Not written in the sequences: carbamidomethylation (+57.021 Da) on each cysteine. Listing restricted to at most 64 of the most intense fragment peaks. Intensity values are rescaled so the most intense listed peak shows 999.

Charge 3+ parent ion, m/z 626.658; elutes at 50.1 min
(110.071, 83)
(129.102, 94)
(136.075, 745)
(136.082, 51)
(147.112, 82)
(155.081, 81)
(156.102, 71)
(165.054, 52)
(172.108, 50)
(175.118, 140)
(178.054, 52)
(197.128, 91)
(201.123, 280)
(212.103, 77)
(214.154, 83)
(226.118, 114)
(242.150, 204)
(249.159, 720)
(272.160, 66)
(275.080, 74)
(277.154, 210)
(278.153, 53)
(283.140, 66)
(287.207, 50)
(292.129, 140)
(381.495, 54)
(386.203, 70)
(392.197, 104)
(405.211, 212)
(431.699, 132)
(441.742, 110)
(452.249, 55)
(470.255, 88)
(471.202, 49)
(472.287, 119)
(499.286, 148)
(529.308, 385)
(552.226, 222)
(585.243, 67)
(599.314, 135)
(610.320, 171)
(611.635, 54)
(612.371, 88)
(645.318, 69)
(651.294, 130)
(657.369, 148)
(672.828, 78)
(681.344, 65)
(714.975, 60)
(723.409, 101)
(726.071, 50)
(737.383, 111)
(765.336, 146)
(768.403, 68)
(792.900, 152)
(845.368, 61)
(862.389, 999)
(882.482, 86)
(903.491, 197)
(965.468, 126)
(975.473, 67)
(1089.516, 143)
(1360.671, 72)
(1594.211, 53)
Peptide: IYQIAK(lac)NLPNVCNMK
Chance of being right: 75%
Neutral mass: 1876.952 Da
Annotated peaks: 129.102: y1-H2O; 136.075: Y immonium; 147.112: y1; 212.103: internal PN; 214.154: internal QI-CO; 242.150: internal QI; 249.159: a2; 272.160: internal AK(lac); 275.080: internal CN; 277.154: b2; 278.153: y2; 292.129: internal YQ; 386.203: internal AK(lac)N; 392.197: y3; 405.211: b3; 431.699: y7^2+; 452.249: b7^2+; 471.202: internal PNVC; 499.286: internal IAK(lac)N; 552.226: y4; 585.243: internal PNVCN; 645.318: y10^2+; 651.294: y5; 737.383: y12^2+; 765.336: y6; 792.900: y13-NH3^2+; 845.368: y7-NH3; 862.389: y7; 903.491: b7; 975.473: y8; 1089.516: y9; 1360.671: y11

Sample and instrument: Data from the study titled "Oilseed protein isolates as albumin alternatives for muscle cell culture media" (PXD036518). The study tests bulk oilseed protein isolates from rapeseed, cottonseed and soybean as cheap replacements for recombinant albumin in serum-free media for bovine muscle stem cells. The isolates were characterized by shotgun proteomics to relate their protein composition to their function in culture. Recorded for this sample: organism: Brassica napus; material: rapeseed protein isolate; extract: alkaline extraction, acid precipitation, soluble at pH 7.2, ultrafiltration 3 kDa. Digest: trypsin. Spectra were acquired by HCD fragmentation; the instrument was Orbitrap Exploris 480.